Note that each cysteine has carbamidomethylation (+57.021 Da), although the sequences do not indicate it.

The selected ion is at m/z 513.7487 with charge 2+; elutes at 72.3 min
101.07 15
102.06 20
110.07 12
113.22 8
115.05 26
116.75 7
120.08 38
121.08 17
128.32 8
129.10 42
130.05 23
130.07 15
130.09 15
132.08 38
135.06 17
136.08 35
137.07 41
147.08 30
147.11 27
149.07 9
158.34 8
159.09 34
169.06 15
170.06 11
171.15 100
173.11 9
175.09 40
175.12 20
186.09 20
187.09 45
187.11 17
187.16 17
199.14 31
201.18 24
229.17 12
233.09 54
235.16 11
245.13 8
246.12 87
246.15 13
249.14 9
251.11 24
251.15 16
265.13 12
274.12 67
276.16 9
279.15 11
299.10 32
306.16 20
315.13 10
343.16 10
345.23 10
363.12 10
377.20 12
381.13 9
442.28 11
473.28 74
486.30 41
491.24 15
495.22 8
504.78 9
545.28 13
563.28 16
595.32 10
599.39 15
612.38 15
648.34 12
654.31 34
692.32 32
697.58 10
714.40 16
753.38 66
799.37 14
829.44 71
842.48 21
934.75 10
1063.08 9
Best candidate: SWVYNTEK [0.99]
PTMs: none; Chemical formula: C47H67N11O15; Calculated monoisotopic mass: 1025.4818 Da; Share of listed intensity explained: 26%; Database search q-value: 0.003; Measured neutral mass: 1025.483 Da; Specificity: one end was not made by the enzyme
Ions assigned:
  102.06 E immonium
  129.10 y1-H2O
  130.09 y1-NH3
  136.08 Y immonium
  147.11 y1
  159.09 W immonium
  246.12 y4(2+)
  274.12 b2
  276.16 y2
  377.20 y3
  491.24 y4
  654.31 y5
  753.38 y6

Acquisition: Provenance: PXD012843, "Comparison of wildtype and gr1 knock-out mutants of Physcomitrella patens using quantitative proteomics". The sample derives from Physcomitrium patens. Conditions of this sample: material: protonema; treatment: low light; mixed genotypes: wild type background (plastid roGFP2 sensor line) and gr1 knockout. The digestion used trypsin. Fragmentation by HCD; spectra measured on Q Exactive.